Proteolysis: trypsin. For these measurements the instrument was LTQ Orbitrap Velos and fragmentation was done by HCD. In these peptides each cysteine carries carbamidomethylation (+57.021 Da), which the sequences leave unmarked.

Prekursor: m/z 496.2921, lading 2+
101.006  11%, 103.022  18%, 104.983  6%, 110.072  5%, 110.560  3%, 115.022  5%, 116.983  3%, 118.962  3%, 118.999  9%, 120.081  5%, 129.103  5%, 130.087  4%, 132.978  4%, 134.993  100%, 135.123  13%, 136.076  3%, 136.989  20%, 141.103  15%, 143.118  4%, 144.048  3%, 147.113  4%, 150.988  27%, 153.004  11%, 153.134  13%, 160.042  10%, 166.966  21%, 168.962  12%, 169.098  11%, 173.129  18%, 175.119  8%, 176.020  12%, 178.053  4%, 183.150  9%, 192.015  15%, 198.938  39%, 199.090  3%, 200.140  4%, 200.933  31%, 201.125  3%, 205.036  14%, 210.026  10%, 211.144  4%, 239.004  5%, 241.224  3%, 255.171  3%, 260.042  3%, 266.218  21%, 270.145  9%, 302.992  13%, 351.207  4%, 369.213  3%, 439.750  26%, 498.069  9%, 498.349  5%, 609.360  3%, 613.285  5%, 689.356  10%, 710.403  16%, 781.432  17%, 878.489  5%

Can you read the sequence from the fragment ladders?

Charge 2+ and m/z 496.2921 put the neutral mass of the precursor at 990.570 Da.

Beginning at water plus a proton (19.018), read the y ions from the C-terminus:
y1 153.134: +134.116 = K(+6.02)
y2 266.218: +113.084 = L/I
y? 609.360: +343.142 = an unread stretch
y? 710.403: +101.043 = T
y? 781.432: +71.029 = A
y? 878.489: +97.057 = P
From the last y ion to the intact peptide (MH+): 113.09 = L/I

From these steps alone: LPAT[343.142]LK(+6.02). L is written for L/I.

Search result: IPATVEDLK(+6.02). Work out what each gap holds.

343.142 Da is VED, whose residues add up to 343.138.
Peptide mass: 990.569 Da (calculated).

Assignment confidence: firm
Peaks accounted for: {"153.134": "y(1)", "266.218": "y(2)", "609.360": "y(5)", "710.403": "y(6)", "781.432": "y(7)", "878.489": "y(8)", "439.750": "y(8)++", "211.144": "b(2)", "135.123": "y(1)-H2O", "183.150": "a(2)"}